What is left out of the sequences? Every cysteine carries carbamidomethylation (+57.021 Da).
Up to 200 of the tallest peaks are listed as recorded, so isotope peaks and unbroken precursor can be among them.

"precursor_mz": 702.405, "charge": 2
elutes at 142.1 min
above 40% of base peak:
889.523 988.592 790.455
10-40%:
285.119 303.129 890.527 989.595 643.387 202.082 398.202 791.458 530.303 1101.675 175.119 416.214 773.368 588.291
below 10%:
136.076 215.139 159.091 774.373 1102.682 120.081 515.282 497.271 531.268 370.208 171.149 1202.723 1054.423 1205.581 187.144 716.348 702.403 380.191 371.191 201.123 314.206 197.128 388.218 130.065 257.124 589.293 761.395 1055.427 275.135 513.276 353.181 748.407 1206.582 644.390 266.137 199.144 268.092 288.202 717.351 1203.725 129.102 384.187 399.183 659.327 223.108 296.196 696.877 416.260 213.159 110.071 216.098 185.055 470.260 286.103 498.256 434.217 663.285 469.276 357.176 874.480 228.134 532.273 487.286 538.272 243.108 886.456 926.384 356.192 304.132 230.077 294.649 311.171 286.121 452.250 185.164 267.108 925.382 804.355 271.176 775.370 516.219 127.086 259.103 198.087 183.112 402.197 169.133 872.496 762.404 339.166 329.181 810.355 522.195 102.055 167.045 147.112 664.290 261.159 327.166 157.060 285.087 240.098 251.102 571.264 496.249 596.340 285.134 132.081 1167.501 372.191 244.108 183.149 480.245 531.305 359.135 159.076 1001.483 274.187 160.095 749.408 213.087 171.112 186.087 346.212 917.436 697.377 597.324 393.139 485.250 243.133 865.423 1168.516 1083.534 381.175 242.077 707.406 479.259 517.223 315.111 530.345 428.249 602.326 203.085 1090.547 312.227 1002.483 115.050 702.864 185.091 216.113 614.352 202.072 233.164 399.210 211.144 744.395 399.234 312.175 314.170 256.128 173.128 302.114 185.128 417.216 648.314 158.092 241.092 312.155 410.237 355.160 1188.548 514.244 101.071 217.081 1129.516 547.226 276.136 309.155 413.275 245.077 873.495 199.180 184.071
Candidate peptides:
1. SNTIVVFINQIR [firm]
Molecular formula: C63H106N18O18
Explained intensity: 70%
Bond coverage: 10 of 11
Measured neutral mass: 1402.795 Da
Fragment annotation:
101.07 → Q immonium
120.08 → F immonium
158.09 → y1-NH3+
171.15 → VV-CO internal
175.12 → y1+
184.07 → b2-H2O+
185.06 → b2-NH3+
185.16 → IV-CO internal
187.14 → TI-CO internal
197.13 → TI-H2O internal
198.09 → NT-H2O internal
199.14 → VV internal
202.08 → b2+
203.09 → b2+ isotope
213.16 → IV internal
215.14 → TI internal
216.10 → NT internal
228.13 → IN internal
233.16 → FI-CO internal
243.11 → NQ internal
261.16 → FI internal
271.18 → y2-NH3+
275.14 → a3+
276.14 → a3+ isotope
285.12 → b3-H2O+
286.10 → b3-NH3+
286.12 → b3-H2O+ isotope
288.20 → y2+
296.20 → TIV-H2O internal
303.13 → b3+
304.13 → b3+ isotope
311.17 → NTI-H2O internal
312.18 → NTI-H2O internal isotope
312.23 → IVV internal
314.21 → TIV internal
329.18 → NTI internal
346.21 → VVF internal
356.19 → INQ internal
388.22 → a4+
398.20 → b4-H2O+
399.18 → b4-NH3+
399.23 → y3-NH3+
413.28 → TIVV internal
416.21 → b4+
416.26 → y3+
417.22 → b4+ isotope
428.25 → NTIV internal
469.28 → INQI internal
487.29 → a5+
497.27 → b5-H2O+
498.26 → b5-NH3+
513.28 → y4-NH3+
515.28 → b5+
530.30 → y4+
531.31 → y4+ isotope
596.34 → b6-H2O+
597.32 → b6-NH3+
614.35 → b6+
643.39 → y5+
644.39 → y5+ isotope
702.40 → parent++
744.40 → b7-NH3+
790.46 → y6+
791.46 → y6+ isotope
872.50 → y7-NH3+
873.50 → y7-NH3+ isotope
889.52 → y7+
890.53 → y7+ isotope
988.59 → y8+
989.60 → y8+ isotope
1101.68 → y9+
1102.68 → y9+ isotope
1202.72 → y10+
1203.73 → y10+ isotope

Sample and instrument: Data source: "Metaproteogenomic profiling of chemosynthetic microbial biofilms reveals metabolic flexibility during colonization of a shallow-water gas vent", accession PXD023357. Experimental condition: organism: microbial mat metagenome (Epsilon- and Gammaproteobacteria); material: filamentous microbial biofilm; setting: shallow-water marine gas vent, about 3 m depth; extract: total protein, Laemmli buffer and urea, in-gel trypsin digest; method: label-free nanoLC-MS/MS, C18, Q Exactive HF, data-dependent acquisition. The proteins underwent trypsin digestion.